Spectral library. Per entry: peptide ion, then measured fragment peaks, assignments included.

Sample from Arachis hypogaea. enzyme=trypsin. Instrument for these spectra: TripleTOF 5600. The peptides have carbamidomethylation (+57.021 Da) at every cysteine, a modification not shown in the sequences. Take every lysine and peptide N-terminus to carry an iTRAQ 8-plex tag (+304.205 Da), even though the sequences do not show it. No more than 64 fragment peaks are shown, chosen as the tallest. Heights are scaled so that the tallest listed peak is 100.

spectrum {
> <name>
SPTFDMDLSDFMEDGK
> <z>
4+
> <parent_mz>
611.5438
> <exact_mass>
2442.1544
Mass Int. annotation
103.053 5.68
104.051 13.58 Imm-M
136.075 7.98
141.097 8.54
143.100 13.59
145.102 18.29
147.107 10.40
153.109 7.95
183.113 5.97 internal-LS-H2O
188.110 5.68
201.121 17.04 internal-LS
201.181 43.51
203.065 5.68 internal-SD
203.182 10.49
219.079 13.54 internal-DM-CO
219.193 33.88
221.196 9.44
229.118 8.51 internal-DL
235.107 17.04 internal-FD-CO
245.079 5.94
247.076 12.41 internal-DM
261.094 6.90
263.103 19.66 internal-FD
298.139 6.92
305.212 18.28 tag ion
316.161 5.66
350.124 6.07
362.105 18.31
362.228 5.42
364.248 8.88 a1
374.231 55.91
392.241 100.00 b1
393.264 5.43
451.315 26.47 y1
461.195 13.55
498.207 5.38
508.338 62.40 y2
509.169 6.28 internal-FDMD
509.352 8.54
572.328 27.08 b3-H2O
572.349 5.66
590.330 20.90
590.355 15.34 b3
623.367 47.06 y3
707.268 7.26 internal-PTFDMD
707.296 5.66
734.397 6.95 y4-H2O
734.414 7.87
735.384 5.97 y4-NH3
737.411 9.85 b4
752.381 10.22
752.407 29.63 y4
852.426 23.21 b5
852.458 16.79
883.463 8.48 y5
1022.418 5.81
1080.490 7.21 b7-H2O
1080.520 8.32
1098.455 7.55
1098.479 10.12
1098.520 17.37 b7
1099.542 6.92
1100.528 6.99
1413.629 9.42 b10
}
Chance of being right: 99%

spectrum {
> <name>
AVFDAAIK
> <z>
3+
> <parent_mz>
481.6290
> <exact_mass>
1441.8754
Mass Int. annotation
110.069 10.93
136.078 5.76
138.037 9.23
141.094 9.78
143.100 21.17
145.102 21.90
147.109 10.96
157.132 5.15
159.079 4.89
159.101 4.62
163.109 5.17
169.098 5.91
187.070 4.59 internal-DA
201.180 44.73
203.183 15.27
205.188 8.64
215.117 7.78
215.128 6.32
219.150 5.52
219.193 30.25
221.196 9.19
233.130 5.53
255.080 4.59
263.101 15.41 internal-FD
304.219 6.63
304.234 4.89
305.200 4.90
305.207 12.94
305.213 10.91 tag ion
321.209 5.17
348.252 10.03 a1
353.186 4.01
362.163 6.02
375.242 3.74
376.247 100.00 b1
420.231 9.20
440.268 7.77
440.295 5.53
447.306 6.04
447.330 11.49
451.314 95.02 y1
452.277 4.61
452.298 4.90
461.306 3.43
463.266 4.03
463.289 7.75
474.319 3.45
475.284 7.12
475.315 54.00 b2
564.402 27.05 y2
566.322 5.23
566.362 4.03
590.339 3.97
622.363 3.46
622.386 9.75 b3
635.441 5.24 y3
656.409 4.34
737.380 6.55
737.409 58.50 b4
737.431 8.92
808.446 15.61 b5
808.464 12.43
879.475 8.55 b6
879.501 5.77
}
Chance of being right: 99%